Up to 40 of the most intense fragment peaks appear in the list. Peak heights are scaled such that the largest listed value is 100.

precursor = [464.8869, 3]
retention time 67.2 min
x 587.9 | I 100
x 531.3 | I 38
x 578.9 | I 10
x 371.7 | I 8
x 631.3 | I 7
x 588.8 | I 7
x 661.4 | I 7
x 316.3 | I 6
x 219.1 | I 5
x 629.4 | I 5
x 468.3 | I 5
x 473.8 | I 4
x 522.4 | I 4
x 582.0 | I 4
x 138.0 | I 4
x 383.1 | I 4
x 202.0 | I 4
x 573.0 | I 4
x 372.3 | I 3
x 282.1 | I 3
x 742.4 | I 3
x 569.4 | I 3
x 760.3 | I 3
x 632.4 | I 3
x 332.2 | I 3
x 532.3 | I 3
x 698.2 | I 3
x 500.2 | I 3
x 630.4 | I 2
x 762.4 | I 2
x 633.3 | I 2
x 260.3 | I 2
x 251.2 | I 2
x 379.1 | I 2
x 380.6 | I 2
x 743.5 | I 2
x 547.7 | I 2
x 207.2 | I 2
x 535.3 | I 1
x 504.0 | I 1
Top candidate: AM[Oxidation]LN[Deamidated]GEEYAHLK
Probability correct: 98%
Modifications: oxidation on M2 and deamidation on N4; Chemical formula: C60H93N15O21S; Precursor mass error: -0.2 ppm; Explained intensity: 69%; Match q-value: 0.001; From protein: Integration host factor subunit alpha (ihfA, Q6MMJ0); Residues: 87-98; Taxon: Bdellovibrio bacteriovorus; Observed mass: 1391.639 Da
Fragment ions: y10(2+) (587.9), y9(2+) (531.3), y10-18(2+) (578.9), y5 (631.3), y11(2+) (661.4), b2 (219.1), y4 (468.3), y8(2+) (473.8), y6-18 (742.4), y5 isotope (632.4), b3 (332.2), b7 (762.4), y2 (260.3), y6-18 isotope (743.5)

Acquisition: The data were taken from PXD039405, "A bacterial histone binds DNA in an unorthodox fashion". Sample conditions: organism: Bdellovibrio bacteriovorus; material: cells; extract: sucrose gradient top fraction (soluble cytosolic proteins); method: LTQ Orbitrap Velos, CID, 120 min stepped gradient. Proteins were digested with trypsin. Fragment ions were generated by CID. Expect fragment mass errors of up to 0.5 m/z.